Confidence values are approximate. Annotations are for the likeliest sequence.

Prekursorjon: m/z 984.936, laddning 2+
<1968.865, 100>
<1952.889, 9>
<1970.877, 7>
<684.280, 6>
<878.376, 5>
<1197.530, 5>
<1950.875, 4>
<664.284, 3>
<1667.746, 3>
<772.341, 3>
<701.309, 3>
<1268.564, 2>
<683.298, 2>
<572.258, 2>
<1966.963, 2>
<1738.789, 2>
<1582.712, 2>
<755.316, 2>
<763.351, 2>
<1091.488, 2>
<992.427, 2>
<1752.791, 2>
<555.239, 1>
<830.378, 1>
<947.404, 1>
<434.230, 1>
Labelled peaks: y_4 = 434.230, y_6 +DD = 664.284, y_7 +V = 763.351, y_8 +D = 878.376, y_11 +GYV = 1197.530, y_12 +A = 1268.564, y_17 = 1752.791, b_6 = 572.258, b_7 +E = 701.309, b_8 +A = 772.341, b_10 +GY = 992.427, b_11 +V = 1091.488, b_6-NH3 = 555.239, b_7-H2O = 683.298, b_7-NH3 = 684.280, b_8-NH3 = 755.316, precursor = 1968.865
Interpretation: ESGLANEAGYVDVDDGTTR [99%]
Mods: none
Molecular formula: C80H125N23O35
Monoisotopic mass: 1967.8708 Da
Explained intensity: 82%
Species: Periconia digitata
Precursor neutral mass: 1967.857 Da
Order not fixed by the main ion series: E1-S2, G3-N6, G9-Y10, G16-R19

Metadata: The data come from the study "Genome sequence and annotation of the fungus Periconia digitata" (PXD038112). The sample under study is from Periconia digitata. Sample details: strain: Y3 (CNCM I-4278); material: mycelium. The digestion used trypsin. Spectra from timsTOF Pro.